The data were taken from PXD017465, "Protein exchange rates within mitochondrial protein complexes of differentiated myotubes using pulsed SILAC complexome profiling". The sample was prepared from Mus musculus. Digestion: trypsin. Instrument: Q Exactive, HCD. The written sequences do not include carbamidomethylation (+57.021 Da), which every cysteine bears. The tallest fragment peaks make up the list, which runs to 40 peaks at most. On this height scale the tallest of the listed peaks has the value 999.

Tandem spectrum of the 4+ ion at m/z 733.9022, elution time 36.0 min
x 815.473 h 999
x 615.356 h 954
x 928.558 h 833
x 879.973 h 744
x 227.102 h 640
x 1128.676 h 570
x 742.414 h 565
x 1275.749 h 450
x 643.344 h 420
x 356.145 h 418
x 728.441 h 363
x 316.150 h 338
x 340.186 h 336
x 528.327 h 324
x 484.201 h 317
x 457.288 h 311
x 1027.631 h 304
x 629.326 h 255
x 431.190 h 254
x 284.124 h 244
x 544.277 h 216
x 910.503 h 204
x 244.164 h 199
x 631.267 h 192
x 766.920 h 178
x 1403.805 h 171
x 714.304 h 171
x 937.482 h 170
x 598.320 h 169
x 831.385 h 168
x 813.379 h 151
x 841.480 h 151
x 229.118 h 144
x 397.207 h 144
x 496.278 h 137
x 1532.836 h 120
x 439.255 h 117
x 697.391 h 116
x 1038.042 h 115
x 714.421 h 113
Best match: not identified